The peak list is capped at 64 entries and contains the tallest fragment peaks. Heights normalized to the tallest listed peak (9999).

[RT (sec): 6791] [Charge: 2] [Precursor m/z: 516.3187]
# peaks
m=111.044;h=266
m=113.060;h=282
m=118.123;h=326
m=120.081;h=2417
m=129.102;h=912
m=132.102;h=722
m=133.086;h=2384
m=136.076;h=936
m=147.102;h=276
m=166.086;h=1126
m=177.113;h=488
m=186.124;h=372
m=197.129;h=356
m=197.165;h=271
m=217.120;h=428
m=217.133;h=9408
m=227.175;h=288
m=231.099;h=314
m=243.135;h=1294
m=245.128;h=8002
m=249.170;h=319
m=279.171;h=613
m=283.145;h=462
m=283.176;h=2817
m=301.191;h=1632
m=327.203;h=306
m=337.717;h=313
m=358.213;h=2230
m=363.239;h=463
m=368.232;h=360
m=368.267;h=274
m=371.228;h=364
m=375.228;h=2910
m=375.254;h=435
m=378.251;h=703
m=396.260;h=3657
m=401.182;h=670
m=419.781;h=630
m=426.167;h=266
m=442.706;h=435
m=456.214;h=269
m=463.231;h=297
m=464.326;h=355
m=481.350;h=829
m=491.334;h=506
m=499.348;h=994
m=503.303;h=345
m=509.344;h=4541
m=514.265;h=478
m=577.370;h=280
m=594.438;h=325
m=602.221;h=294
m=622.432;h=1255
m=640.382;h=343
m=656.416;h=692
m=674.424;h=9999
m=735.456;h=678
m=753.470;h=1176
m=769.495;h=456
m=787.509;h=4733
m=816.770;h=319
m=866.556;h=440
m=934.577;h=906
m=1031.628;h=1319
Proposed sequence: PFLPGKILF
Confidence in the match: 99%
Calculated monoisotopic mass: 1030.6215 Da
Error: +1.3 ppm
Explained intensity: 68%
Backbone bonds with an ion: 7 of 8
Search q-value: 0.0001
Residues whose order the peaks leave open: G5-K6
Peak annotations:
120.08,Imm-F
166.09,y1
186.12,internal-GK
217.13,a2
227.18,internal-IL
245.13,b2
279.17,y2
283.18,internal-PGK
337.72,y6^2
358.21,b3
368.23,b7-H2O^2
396.26,internal-LPGK
509.34,internal-PGKIL
577.37,y5
640.38,b6
674.42,y6
735.46,b7-H2O
753.47,b7
787.51,y7
866.56,b8
934.58,y8
1031.63,p

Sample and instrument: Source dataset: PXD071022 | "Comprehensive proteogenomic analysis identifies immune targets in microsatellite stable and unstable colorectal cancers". The sample is from Homo sapiens. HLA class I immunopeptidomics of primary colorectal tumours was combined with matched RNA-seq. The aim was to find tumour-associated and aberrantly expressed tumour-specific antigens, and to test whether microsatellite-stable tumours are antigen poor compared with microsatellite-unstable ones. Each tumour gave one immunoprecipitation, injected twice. No protease digestion was performed before the peptides were measured. Acquisition instrument: Orbitrap Ascend.